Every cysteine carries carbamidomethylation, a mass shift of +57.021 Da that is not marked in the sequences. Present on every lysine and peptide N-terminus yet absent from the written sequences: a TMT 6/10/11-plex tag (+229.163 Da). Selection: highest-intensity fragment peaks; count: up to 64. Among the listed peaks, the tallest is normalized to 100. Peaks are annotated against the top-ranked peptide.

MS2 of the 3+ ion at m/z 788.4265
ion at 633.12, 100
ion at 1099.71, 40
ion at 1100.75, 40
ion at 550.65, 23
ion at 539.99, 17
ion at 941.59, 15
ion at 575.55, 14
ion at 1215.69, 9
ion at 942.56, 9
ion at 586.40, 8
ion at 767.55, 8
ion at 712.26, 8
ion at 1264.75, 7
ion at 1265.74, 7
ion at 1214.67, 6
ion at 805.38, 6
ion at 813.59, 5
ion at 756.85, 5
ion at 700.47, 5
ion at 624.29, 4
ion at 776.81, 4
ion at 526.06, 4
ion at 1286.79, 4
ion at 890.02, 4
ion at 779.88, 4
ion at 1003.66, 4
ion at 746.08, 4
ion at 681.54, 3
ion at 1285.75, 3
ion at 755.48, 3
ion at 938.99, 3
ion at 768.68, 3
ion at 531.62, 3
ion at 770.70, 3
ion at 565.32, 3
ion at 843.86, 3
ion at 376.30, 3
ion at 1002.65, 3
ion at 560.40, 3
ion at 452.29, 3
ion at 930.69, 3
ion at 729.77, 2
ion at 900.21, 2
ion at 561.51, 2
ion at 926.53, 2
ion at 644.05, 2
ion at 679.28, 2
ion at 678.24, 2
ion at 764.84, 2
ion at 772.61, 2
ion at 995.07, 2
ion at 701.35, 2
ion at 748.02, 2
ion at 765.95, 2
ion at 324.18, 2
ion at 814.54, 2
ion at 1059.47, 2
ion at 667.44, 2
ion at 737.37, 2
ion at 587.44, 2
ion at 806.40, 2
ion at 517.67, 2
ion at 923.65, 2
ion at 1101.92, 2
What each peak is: 452.29: y3 | 539.99: b7^2+ | 550.65: y9^2+ | 565.32: y4 | 575.55: b8^2+ | 586.40: b3 | 587.44: b3 isotope | 633.12: b9^2+ | 681.54: b10^2+ | 700.47: b4 | 701.35: b4 isotope | 813.59: b5 | 814.54: b5 isotope | 900.21: b14^2+ | 941.59: b6 | 942.56: b6 isotope | 1002.65: y8 | 1099.71: y9 | 1214.67: y10 | 1264.75: b9 | 1265.74: b9 isotope | 1285.75: y11
Match: LQDNIQHADPPVQILYNR
Match confidence: 0.99
Other candidates: none
Modified residues: only the fixed ones; Formula: C102[13C]4H168N29[15N]O31; Theoretical neutral mass: 2362.2596 Da; Precursor error: -0.8 ppm; Explained intensity: 62%; Cleavages seen: 10 of 17; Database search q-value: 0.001; Observed mass: 2362.258 Da; Order not shown by the fragments: L1-D3, P11-I14, Y16-R18

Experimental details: The sample comes from Homo sapiens. Proteins were cut into peptides with trypsin. Precursors were fragmented using CID; instrument: Orbitrap Fusion Lumos. Fragment m/z values are accurate only to about 0.5.